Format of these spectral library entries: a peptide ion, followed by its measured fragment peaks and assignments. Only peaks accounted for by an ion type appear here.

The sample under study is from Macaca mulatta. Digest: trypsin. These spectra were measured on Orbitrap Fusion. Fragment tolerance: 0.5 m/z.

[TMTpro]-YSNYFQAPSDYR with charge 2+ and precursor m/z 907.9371
[
1477.6 = 100 [b10+]
1178.6 = 60 [b7+]
338.2 = 42 [y2+]
1107.5 = 34 [b6+]
1347.6 = 28 [y11+]
637.3 = 25 [y5+]
1478.6 = 20 [b10+ isotope]
832.3 = 19 [b4+]
708.3 = 16 [y6+]
979.4 = 15 [b5+]
1179.5 = 14 [b7+ isotope]
983.4 = 14 [y8+]
1146.6 = 13 [y9+]
669.4 = 11 [b3+]
468.2 = 7 [b1+]
1348.4 = 7 [y11+ isotope]
1260.4 = 6 [y10+]
]
Chance of being right: 0.99

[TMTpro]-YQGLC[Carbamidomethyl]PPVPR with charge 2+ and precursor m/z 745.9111
[
926.5 = 100 [b5+]
565.3 = 65 [y5+]
895.5 = 47 [y8+]
1023.5 = 45 [y9+]
468.2 = 44 [y4+ or b1+]
766.5 = 34 [b4+]
596.3 = 26 [b2+]
1219.7 = 26 [b8+]
451.3 = 22 [y4-NH3+]
440.3 = 19 [a1+]
653.3 = 19 [b3+]
1006.5 = 18 [b6-NH3+ or y9-NH3+]
1024.5 = 17 [y9+ isotope]
566.2 = 16 [y5+ isotope]
767.4 = 16 [b4+ isotope]
927.4 = 15 [b5+ isotope]
]
Chance of being right: 0.99

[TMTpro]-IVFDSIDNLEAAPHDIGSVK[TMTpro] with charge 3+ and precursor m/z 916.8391
[
1156.6 = 100 [y8+]
1592.7 = 71 [b12+]
694.4 = 58 [y4+]
986.0 = 46 [y16++]
578.8 = 44 [y8++]
807.5 = 36 [y5+]
1028.0 = 34 [b16++]
517.4 = 30 [b2+]
451.3 = 29 [y1+]
779.3 = 29 [b4+]
1094.5 = 28 [b7+]
971.4 = 27 [b15++]
1593.7 = 26 [b12+ isotope]
828.0 = 22 [y13++]
418.3 = 20 [b1+]
922.4 = 20 [y6+]
1140.5 = 19 [b19-H2O++]
848.3 = 18 [b5-H2O+]
1450.8 = 17 [b10+]
]
Chance of being right: 0.99

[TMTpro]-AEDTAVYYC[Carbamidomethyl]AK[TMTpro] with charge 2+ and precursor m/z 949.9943
[
1008.5 = 100 [y5+]
891.4 = 92 [b6+]
620.3 = 77 [b3+]
1054.5 = 72 [b7+]
845.4 = 71 [y4+]
1279.7 = 70 [y8+]
682.3 = 59 [y3+]
792.4 = 50 [b5+]
1107.5 = 41 [y6+]
1217.6 = 38 [b8+]
892.3 = 25 [b6+ isotope]
1009.4 = 24 [y5+ isotope]
1280.6 = 23 [y8+ isotope]
1394.7 = 23 [y9+]
1178.5 = 22 [y7+]
721.3 = 21 [b4+]
1448.6 = 21 [b10+]
1377.5 = 20 [b9+]
1523.7 = 20 [y10+]
522.3 = 18 [y2+]
846.4 = 18 [y4+ isotope]
451.3 = 18 [y1+]
1055.5 = 16 [b7+ isotope]
]
Chance of being right: 0.99